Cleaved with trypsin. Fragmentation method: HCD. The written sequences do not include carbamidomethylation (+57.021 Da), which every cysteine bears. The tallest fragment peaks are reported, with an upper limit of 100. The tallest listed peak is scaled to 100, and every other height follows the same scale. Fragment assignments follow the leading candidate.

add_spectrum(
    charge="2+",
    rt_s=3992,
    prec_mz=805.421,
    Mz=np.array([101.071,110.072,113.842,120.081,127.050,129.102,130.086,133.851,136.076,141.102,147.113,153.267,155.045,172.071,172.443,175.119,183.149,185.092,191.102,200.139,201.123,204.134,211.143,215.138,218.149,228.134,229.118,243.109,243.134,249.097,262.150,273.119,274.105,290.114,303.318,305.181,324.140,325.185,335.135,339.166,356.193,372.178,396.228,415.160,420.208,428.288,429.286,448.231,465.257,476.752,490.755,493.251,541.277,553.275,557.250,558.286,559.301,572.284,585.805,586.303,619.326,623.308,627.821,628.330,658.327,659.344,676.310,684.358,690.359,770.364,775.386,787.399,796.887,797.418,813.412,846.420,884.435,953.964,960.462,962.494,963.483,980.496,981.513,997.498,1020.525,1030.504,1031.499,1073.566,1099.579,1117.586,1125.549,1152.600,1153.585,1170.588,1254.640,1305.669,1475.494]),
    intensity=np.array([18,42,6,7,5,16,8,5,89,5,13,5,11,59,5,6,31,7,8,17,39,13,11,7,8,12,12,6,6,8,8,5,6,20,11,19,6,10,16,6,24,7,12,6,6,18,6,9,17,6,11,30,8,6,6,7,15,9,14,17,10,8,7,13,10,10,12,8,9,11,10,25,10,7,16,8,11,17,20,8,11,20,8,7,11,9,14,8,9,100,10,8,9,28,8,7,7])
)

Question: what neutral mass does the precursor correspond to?
1608.827 Da; that is (m/z − 1.00728) times 2.

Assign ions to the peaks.
y1 = 147.11 | y2 = 204.13 | y3 = 305.18 | y4 = 420.21 | y9 = 1020.53 | y10 = 1117.59 | y10++ = 559.30 | y11 = 1254.64 | y11++ = 627.82 | b2 = 228.13 | b3 = 356.19 | b4 = 493.25 | b11 = 1305.67 | y1-H2O = 129.10 | y1-NH3 = 130.09 | y10-H2O = 1099.58 | y11-NH3++ = 619.33 | b3-NH3 = 339.17 | b5-H2O = 572.28 | a2 = 200.14 | a4 = 465.26 | int. DTG = 274.11 | imm Q = 101.07 | imm H = 110.07 | imm Y = 136.08

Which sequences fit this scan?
{"NLQHPPIYNLDTGK": 0.99}

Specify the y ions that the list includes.
y1, y2, y3, y4, y9, y10 and y11.

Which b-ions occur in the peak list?
b2, b3, b4 and b11.